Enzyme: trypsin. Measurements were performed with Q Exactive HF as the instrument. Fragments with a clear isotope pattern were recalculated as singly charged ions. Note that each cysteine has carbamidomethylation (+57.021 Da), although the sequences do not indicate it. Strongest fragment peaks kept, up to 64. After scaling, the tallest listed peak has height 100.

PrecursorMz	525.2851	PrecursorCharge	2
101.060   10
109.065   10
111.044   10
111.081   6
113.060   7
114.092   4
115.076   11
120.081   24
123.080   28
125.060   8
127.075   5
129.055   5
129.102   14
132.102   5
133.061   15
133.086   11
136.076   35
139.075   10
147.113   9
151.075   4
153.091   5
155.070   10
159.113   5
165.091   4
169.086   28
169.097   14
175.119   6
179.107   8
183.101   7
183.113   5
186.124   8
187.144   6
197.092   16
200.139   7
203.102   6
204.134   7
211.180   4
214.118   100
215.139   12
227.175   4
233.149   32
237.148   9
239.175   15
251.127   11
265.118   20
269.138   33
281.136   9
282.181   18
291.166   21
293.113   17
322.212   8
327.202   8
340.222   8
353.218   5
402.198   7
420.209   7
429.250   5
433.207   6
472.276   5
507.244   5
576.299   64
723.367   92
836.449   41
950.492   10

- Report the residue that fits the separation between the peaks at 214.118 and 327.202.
  The step is 113.084; leucine or isoleucine (L/I) has residue mass 113.084 and matches it.

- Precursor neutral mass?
  M = (m/z − 1.00728) × 2 = 1048.556 Da.

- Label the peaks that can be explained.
  b2	214.118
y7	723.367
y6	576.299
y8	836.449
imm F	120.081
y3	291.166
b2-NH3	197.092
y1-H2O	129.102
y9	950.492
y1	147.113
a2	186.124
b3	327.202
y2	204.134
y4-H2O	402.198
y4	420.209
int FGVE	433.207

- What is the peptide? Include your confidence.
  * VNIFGVESGK - very high, 99%

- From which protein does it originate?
  Superkiller complex protein 8 (SKIC8, Q9GZS3), residues 130 to 139.

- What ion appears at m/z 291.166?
  The ion y3 accounts for m/z 291.166: the last 3 residues (SGK), charge 1+.